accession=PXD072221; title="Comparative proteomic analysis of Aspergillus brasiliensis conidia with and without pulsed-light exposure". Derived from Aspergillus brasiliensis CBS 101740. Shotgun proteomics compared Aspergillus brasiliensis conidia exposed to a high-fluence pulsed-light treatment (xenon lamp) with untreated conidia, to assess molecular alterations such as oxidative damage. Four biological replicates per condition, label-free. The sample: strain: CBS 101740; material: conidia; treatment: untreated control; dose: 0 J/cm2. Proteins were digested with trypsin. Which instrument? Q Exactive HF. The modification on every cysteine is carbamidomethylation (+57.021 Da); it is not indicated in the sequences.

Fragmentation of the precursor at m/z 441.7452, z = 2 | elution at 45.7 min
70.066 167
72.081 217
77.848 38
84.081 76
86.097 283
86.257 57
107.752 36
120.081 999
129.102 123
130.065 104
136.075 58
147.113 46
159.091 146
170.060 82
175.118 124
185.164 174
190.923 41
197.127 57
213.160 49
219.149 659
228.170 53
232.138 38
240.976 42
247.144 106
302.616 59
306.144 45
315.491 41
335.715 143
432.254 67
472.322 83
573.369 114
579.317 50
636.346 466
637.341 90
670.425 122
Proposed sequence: FVGFTVGR - 98%
Chemical formula: C42H63N11O10; Error: -0.1 ppm; Share of listed intensity explained: 55%; Backbone bonds with an ion: 5 of 7; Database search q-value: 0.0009; Source protein: Peptidase S59 domain-containing protein (ASPBRDRAFT_178904, A0A1L9UH29); Position in protein: 936-943; Residues the ladder does not order: F1-V2, T5-V6
Matched peaks:
72.081,imm(V)
120.081,imm(F)
175.118,y1
219.149,a2
232.138,y2
247.144,b2
306.144,internal GFT
432.254,y4
579.317,y5
636.346,y6